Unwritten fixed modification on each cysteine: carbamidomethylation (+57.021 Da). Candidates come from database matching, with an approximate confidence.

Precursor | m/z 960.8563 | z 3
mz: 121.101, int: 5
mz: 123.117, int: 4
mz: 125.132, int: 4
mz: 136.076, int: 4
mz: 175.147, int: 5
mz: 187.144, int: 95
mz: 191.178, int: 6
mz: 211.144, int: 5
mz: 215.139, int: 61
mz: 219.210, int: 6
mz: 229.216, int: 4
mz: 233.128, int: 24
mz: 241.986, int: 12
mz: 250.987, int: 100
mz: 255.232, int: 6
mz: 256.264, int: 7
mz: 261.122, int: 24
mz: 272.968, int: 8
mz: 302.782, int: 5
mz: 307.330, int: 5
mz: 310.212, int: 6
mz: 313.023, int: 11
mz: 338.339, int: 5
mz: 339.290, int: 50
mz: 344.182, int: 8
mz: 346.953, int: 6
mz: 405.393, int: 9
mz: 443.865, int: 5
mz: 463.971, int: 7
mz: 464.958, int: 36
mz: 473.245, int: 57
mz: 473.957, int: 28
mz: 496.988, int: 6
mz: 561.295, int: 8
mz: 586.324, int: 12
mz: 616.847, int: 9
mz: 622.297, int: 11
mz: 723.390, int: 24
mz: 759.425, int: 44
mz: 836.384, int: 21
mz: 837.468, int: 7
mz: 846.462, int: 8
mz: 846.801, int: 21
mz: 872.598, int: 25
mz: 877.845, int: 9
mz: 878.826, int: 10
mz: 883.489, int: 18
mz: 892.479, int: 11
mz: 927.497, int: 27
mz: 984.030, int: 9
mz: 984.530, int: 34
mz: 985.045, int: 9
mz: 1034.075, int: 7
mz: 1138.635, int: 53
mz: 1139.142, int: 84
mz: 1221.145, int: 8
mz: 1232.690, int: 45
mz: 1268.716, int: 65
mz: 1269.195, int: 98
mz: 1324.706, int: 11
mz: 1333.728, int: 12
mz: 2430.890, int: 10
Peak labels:
| m/z | ion |
|---|---|
| 473.245 | y5 |
| 586.324 | y6 |
| 723.390 | y7 |
| 1232.690 | y11 |
| 616.847 | y11(2+) |
| 927.497 | y17(2+) |
| 984.030 | y18(2+) |
| 1138.635 | y21(2+) |
| 215.139 | b2 |
| 344.182 | b3 |
| 1324.706 | b24(2+) |
| 187.144 | a2 |
| 310.212 | int(PLV) |
| 136.076 | imm. Y |
| 984.530 | y18(2+) M+1 |
| 1139.142 | y21(2+) M+1 |
Proposed peptide: TLEPYPLVIAGEHNIPWLLHLPGSGR as its M+1 isotope (prob. 0.90)
Matched intensity: 40%
Protein's organism: Homo sapiens
Neutral mass: 2879.547 Da (M+1 peak)
Order not fixed by the main ion series: T1-L2, P4-Y5, P6-V8, A10-I15, P16-L19, P22-S24, G25-R26

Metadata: Sample species: Homo sapiens. Proteolysis was carried out with trypsin. MS2 fragmentation method: HCD.